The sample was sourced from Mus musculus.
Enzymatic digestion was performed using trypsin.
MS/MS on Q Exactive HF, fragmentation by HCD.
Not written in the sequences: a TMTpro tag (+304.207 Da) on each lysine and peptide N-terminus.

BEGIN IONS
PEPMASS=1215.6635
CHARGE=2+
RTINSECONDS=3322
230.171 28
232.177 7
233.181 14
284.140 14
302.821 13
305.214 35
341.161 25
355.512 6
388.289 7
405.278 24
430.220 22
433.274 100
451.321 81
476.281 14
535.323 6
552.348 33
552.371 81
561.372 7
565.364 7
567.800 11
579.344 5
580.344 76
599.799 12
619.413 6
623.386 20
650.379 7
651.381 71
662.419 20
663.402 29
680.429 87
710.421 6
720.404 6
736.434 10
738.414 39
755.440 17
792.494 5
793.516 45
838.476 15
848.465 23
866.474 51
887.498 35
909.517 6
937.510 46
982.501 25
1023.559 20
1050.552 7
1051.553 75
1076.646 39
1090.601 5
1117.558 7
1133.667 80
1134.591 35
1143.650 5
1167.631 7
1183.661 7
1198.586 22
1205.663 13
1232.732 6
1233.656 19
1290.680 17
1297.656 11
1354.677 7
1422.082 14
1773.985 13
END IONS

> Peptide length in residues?
16 amino acid residues.

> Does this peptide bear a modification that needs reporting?
Yes, it bears oxidation on M8.

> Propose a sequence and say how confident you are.
QFASQANM[Oxidation]VGPWIQTK
Reliability: confident

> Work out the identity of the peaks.
y1+ 451.321
y2+ 552.371
y3+ 680.429
y4+ 793.516
y6+ 1076.646
y7+ 1133.667
y8+ 1232.732
b1+ 433.274
b2+ 580.344
b3+ 651.381
b4+ 738.414
b5+ 866.474
b6+ 937.510
b7+ 1051.553
b8+ 1198.586
b9+ 1297.656
b10+ 1354.677
y3-H2O+ 662.419
y3-NH3+ 663.402
b4-H2O+ 720.404
b5-H2O+ 848.465
b8-CH4SO+ 1134.591
b9-CH4SO+ 1233.656
b10-CH4SO+ 1290.680
a1+ 405.278
a2+ 552.348
a3+ 623.386
a4+ 710.421
a5+ 838.476
a6+ 909.517
a7+ 1023.559
precursor-CH4SO++ 1183.661
int(PW) 284.140
int(GPW) 341.161
cleaved tag 305.214

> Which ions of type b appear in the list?
b1, b2, b3, b4, b5, b6, b7, b8, b9 and b10.

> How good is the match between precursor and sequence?
m/z (calc) = 1215.6584; error = +4.2 ppm.

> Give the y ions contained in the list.
y1, y2, y3, y4, y6, y7 and y8.